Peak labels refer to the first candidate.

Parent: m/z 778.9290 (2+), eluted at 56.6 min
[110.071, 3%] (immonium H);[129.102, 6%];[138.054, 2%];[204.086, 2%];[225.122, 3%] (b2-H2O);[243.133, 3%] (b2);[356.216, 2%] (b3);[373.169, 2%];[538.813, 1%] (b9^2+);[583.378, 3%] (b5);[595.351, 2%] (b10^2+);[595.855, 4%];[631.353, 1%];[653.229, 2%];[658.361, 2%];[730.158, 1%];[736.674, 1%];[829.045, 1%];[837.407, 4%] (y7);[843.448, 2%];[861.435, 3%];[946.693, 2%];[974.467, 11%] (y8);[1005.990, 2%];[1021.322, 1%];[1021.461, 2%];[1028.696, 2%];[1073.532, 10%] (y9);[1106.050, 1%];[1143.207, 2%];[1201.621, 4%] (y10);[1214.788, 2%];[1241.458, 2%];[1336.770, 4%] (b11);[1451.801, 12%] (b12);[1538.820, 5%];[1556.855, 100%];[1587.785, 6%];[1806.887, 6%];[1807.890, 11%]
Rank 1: [+42.0106]-SILKVHAREIFDS 0.99
Precursor error: +4.9 ppm | Cleavages seen: 9 of 12 | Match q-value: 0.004 | Species: Bos taurus

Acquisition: The sample under study is from Bos taurus. Cell lysis, BoLA-I depletion then BoLA-DR immunoaffinity capture (ILA-21), acid elution, RP-HPLC fractionation with odd/even pooling; nanoLC-MS/MS on PepMap C18, HCD top20 on Orbitrap Fusion Lumos or Q Exactive HF-X. Undigested sample; no protease applied.